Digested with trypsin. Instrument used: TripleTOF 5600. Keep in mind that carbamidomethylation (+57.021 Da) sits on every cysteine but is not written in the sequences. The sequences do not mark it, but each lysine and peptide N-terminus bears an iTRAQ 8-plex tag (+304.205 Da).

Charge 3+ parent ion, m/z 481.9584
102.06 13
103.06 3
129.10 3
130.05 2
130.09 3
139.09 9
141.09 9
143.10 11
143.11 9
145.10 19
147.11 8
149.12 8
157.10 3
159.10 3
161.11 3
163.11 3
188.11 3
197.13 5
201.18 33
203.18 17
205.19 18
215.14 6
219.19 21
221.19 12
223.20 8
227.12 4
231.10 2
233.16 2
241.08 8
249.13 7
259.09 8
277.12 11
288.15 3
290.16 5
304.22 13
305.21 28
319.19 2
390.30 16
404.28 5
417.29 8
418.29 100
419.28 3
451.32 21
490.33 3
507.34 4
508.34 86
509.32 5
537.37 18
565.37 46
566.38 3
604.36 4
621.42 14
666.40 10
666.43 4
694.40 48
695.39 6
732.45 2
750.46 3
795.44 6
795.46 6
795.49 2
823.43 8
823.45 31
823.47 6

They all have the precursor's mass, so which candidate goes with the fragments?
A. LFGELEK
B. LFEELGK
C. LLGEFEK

It is B, LFEELGK.

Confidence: firm, 99%
Fragment assignments: 451.32 [y1], 508.34 [y2], 621.42 [y3], 750.46 [y4], 418.29 [b1], 565.37 [b2], 694.40 [b3], 823.45 [b4], 490.33 [y2-H2O], 732.45 [y4-H2O], 390.30 [a1], 537.37 [a2], 277.12 [int FE], 102.06 [imm(E)], 305.21 [whole tag]